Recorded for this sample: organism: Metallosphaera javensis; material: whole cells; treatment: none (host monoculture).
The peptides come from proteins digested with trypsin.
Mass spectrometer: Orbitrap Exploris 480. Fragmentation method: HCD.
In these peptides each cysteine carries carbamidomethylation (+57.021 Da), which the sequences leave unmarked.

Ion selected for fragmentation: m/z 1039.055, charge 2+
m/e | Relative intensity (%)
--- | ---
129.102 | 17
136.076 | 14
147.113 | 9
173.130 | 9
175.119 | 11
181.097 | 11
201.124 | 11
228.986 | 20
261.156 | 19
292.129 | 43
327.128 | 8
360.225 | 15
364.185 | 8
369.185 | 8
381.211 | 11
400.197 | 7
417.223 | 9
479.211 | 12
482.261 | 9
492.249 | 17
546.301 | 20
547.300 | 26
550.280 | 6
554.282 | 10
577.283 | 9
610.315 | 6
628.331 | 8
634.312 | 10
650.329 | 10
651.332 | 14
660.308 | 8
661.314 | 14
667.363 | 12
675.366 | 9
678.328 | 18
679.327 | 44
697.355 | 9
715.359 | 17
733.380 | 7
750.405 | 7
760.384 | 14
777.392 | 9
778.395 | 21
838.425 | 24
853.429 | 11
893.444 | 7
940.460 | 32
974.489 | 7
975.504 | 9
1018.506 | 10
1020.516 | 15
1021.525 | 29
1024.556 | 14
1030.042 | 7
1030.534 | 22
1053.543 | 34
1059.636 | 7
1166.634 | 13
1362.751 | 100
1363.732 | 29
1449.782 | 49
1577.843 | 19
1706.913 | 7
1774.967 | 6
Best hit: KELEQSPIVLSGELHNQR [98%]
Mods: none
Chemical formula: C89H149N27O30
Calculated mass: 2076.0964 Da
Matched intensity: 42%
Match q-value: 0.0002
Precursor neutral mass: 2076.095 Da
Order not fixed by the main ion series: K1-E4, P7-V9, G12-E13, N16-Q17
Fragment annotation: 173.13 -> internal LS-CO, 175.12 -> y1, 201.12 -> internal LS, 400.20 -> y3-NH3, 417.22 -> y3, 482.26 -> b4-H2O, 554.28 -> y4, 610.32 -> b5-H2O, 628.33 -> b5, 650.33 -> y5-NH3, 667.36 -> y5, 697.36 -> b6-H2O, 715.36 -> b6, 778.40 -> y6-H2O, 853.43 -> y7, 940.46 -> y8, 1024.56 -> b9, 1030.04 -> prec-H2O^2+, 1030.53 -> prec-NH3^2+, 1053.54 -> y9, 1362.75 -> y12, 1449.78 -> y13, 1577.84 -> y14